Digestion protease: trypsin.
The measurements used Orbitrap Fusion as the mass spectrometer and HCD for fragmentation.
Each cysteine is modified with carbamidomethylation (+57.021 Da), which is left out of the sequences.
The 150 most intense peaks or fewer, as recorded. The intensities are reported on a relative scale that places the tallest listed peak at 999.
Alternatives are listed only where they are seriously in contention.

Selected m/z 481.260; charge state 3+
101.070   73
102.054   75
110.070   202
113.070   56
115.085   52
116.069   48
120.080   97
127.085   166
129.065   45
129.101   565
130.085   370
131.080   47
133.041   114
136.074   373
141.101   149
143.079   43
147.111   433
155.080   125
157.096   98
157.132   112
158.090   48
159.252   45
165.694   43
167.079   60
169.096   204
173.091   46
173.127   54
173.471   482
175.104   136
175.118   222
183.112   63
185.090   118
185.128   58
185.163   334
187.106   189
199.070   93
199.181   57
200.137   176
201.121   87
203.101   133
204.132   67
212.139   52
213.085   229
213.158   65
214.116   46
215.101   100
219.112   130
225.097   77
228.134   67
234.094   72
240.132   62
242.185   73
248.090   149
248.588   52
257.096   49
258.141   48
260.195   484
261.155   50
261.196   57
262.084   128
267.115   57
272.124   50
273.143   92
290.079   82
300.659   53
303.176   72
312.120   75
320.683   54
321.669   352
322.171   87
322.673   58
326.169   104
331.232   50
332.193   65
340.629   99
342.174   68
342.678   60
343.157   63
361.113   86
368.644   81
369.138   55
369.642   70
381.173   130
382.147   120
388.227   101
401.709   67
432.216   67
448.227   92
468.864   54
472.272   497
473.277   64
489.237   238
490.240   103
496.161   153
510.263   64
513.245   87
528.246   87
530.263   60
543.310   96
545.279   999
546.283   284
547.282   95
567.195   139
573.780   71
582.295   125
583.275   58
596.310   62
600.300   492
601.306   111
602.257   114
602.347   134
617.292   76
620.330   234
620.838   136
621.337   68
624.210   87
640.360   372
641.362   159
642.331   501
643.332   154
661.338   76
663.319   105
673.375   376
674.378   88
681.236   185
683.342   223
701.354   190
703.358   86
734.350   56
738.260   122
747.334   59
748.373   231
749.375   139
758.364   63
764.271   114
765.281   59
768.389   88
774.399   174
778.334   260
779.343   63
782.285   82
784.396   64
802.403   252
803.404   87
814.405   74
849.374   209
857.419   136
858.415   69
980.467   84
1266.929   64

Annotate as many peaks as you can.
129.101 is y1-H2O, 130.085 is y1-NH3, 147.111 is y1, 175.104 is a2, 185.090 is b2-H2O, 203.101 is b2, 242.185 is y2-H2O, 260.195 is y2, 261.196 is y2 iso1, 272.124 is internal PSS, 320.683 is y6^2+, 326.169 is internal PDI, 342.174 is b7-H2O^2+, 342.678 is b7-H2O^2+ iso1, 381.173 is internal PAPD, 401.709 is b8^2+, 472.272 is y4, 473.277 is y4 iso1, 510.263 is b5-NH3, 543.310 is y5, 583.275 is b12-NH3^2+, 596.310 is b6-H2O, 620.330 is y12^2+, 640.360 is y6, 641.362 is y6 iso1, 683.342 is b7-H2O, 701.354 is b7, 774.399 is a8, 784.396 is b8-H2O, 802.403 is b8, 803.404 is b8 iso1

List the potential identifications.
TTARPSSTPAPDIK
Probability: 0.99
Further peaks fit a co-eluting peptide: QCSHAGGTPPSWR (3+), giving 175.118 is y1, 448.227 is y3, 545.279 is y4, 642.331 is y5, 857.419 is y8